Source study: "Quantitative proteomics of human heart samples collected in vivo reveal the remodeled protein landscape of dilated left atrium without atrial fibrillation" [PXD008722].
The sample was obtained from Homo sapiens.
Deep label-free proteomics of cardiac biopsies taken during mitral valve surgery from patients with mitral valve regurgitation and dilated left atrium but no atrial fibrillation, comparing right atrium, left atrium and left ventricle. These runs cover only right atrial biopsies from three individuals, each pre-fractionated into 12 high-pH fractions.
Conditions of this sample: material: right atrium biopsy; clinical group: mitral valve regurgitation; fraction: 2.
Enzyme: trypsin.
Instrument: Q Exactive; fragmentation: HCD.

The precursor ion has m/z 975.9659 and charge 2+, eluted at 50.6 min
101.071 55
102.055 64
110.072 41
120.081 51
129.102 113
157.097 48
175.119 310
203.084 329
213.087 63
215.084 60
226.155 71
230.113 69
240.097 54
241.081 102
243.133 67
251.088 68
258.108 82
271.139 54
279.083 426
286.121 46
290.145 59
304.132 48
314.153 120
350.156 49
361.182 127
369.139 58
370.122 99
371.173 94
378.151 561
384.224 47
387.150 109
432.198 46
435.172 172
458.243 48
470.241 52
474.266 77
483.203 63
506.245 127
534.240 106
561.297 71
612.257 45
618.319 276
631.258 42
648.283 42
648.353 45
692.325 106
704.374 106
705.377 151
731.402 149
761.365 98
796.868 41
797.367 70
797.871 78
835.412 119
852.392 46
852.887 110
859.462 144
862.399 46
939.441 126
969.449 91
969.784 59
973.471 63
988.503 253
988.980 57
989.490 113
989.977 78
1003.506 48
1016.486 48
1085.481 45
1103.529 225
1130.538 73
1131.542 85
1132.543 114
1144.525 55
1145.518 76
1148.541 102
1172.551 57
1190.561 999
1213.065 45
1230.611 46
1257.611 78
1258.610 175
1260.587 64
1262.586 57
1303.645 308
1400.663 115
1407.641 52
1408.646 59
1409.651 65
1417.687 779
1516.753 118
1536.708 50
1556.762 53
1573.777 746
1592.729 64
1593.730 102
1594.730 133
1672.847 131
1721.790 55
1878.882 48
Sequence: M(ox)MVGVNISDEQLGSIADR
Confidence: about even
Other possibilities: MM(ox)VGVNISDEQLGSIADR, about even
Protein: Calcineurin B homologous protein 1 (CHP1, Q99653)
Measured neutral mass: 1949.917 Da
Ions assigned (top candidate): y1 at 175.119 | y2 at 290.145 | y3 at 361.182 | y4 at 474.266 | y5 at 561.297 | y6 at 618.319 | y7 at 731.402 | y8 at 859.462 | y9 at 988.503 | y10 at 1103.529 | y11 at 1190.561 | y12 at 1303.645 | y13 at 1417.687 | y14 at 1516.753 | y15 at 1573.777 | y16 at 1672.847 | b2 at 279.083 | b3 at 378.151 | b4 at 435.172 | b5 at 534.240 | b6 at 648.283 | b7 at 761.365 | y11-H2O at 1172.551 | y13-NH3 at 1400.663 | y15-NH3 at 1556.762 | b2-CH4SO at 215.084 | b3-CH4SO at 314.153 | b4-CH4SO at 371.173 | b5-CH4SO at 470.241 | b6-NH3 at 631.258 | a2 at 251.088 | a3 at 350.156 | a5 at 506.245 | int VG-CO at 129.102 | int VG at 157.097 | int EQ-CO at 230.113 | int EQ-H2O at 240.097 | int EQ at 258.108 | int GVN at 271.139 | int GVNI at 384.224 | immonium Q at 101.071 | immonium E at 102.055